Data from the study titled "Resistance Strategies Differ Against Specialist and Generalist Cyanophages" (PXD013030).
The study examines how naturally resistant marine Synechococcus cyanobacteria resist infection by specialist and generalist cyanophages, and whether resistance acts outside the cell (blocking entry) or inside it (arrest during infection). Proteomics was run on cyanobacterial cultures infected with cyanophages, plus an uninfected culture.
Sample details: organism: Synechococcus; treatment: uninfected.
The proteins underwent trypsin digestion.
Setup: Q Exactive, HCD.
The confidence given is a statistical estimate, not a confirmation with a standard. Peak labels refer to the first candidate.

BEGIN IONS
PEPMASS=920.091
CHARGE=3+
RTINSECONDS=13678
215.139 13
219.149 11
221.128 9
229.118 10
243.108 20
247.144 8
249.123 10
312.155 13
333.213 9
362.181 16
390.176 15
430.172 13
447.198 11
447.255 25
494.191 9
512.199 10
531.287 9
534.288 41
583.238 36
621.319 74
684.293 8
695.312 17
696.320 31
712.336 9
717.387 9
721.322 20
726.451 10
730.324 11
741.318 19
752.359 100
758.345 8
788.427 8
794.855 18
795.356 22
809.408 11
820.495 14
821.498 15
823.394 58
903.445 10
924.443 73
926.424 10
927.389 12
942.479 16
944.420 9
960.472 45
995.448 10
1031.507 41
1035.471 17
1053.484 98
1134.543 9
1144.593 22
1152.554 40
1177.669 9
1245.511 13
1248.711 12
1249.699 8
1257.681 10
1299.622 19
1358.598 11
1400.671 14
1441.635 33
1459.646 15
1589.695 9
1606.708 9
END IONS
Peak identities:
* 333.213 = y_3
* 447.255 = y_5
* 534.288 = y_6
* 621.319 = y_7
* 752.359 = y_8
* 823.394 = y_9
* 924.443 = y_10
* 1053.484 = y_11
* 1152.554 = y_12
* 1299.622 = y_13
* 1400.671 = y_14
* 243.108 = b_3
* 390.176 = b_4
* 447.198 = b_5
* 758.345 = b_8
* 944.420 = b_9
* 1245.511 = b_12
* 1358.598 = b_13
* 1459.646 = b_14
* 1606.708 = b_15
* 1035.471 = y_11-H2O
* 1134.543 = y_12-H2O
* 430.172 = b_5-NH3
* 741.318 = b_8-NH3
* 927.389 = b_9-NH3
* 1441.635 = b_14-H2O
* 1589.695 = b_15-NH3
* 362.181 = a_4
* 215.139 = int. LT
* 219.149 = int. FV-CO
* 221.128 = int. TF-CO
* 229.118 = int. VE
* 247.144 = int. FV
* 249.123 = int. TF
* 312.155 = int. PS[+27.9949]V
Putative peptide: AGNFGPS[+27.9949]VWDEGLTFVETAMSSGGSVK (prob. 85%)
Elemental formula: C121H180N30O42S; Calculated mass: 2757.2592 Da; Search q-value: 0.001; Stretches of unproven order: A1-N3, P6-V8, D10-G12, S25-K27